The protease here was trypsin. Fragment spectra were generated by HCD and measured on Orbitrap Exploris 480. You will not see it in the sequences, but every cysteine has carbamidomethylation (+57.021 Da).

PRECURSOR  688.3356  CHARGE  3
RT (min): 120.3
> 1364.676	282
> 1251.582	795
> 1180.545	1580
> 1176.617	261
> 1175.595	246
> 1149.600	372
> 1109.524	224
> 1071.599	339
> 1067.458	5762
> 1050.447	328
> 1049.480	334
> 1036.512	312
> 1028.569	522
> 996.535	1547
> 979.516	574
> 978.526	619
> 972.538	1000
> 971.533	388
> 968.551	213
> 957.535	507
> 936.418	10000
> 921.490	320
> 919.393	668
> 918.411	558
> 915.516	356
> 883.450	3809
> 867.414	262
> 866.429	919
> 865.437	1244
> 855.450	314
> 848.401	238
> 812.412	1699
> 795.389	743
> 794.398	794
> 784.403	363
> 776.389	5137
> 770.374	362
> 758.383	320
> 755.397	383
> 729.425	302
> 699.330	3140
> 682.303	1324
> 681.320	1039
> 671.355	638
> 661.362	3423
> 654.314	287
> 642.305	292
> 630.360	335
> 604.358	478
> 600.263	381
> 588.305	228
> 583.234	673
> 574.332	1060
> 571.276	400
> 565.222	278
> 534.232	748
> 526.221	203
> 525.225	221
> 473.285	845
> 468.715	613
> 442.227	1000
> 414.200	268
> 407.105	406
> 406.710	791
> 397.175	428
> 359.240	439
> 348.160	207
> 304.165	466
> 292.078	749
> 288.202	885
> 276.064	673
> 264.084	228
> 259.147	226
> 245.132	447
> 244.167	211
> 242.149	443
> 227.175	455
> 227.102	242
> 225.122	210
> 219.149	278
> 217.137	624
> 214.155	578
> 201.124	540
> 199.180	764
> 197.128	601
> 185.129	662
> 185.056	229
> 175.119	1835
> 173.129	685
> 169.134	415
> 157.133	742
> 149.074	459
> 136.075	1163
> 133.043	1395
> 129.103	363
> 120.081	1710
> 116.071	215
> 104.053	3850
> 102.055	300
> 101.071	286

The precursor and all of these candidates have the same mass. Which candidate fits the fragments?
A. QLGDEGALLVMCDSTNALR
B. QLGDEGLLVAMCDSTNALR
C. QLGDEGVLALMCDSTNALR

C: QLGDEGVLALMCDSTNALR. Matches (b and y ions) = 15 for A, 15 for B and 21 for C.

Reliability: high
Annotation:
  101.071 a1
  102.055 imm E
  104.053 imm M
  133.043 imm C(cam)
  157.133 int(LA-CO)
  175.119 y1
  185.129 int(LA)
  214.155 a2
  217.137 int(LM-CO)
  225.122 b2-NH3
  242.149 b2
  245.132 int(LM)
  264.084 int(MC-CO)
  276.064 int(CD)
  288.202 y2
  292.078 int(MC)
  359.240 y3
  397.175 b4-NH3
  407.105 int(MCD)
  414.200 b4
  468.715 y8^2
  473.285 y4
  525.225 b5-H2O
  526.221 b5-NH3
  534.232 y9^2
  574.332 y5
  583.234 b6-NH3
  600.263 b6
  661.362 y6
  681.320 b7-H2O
  682.303 b7-NH3
  699.330 b7
  758.383 y7-H2O
  776.389 y7
  794.398 b8-H2O
  795.389 b8-NH3
  812.412 b8
  865.437 b9-H2O
  866.429 b9-NH3
  883.450 b9
  918.411 y8-H2O
  919.393 y8-NH3
  936.418 y8
  978.526 b10-H2O
  979.516 b10-NH3
  996.535 b10
  1067.458 y9
  1180.545 y10
  1251.582 y11
  1364.676 y12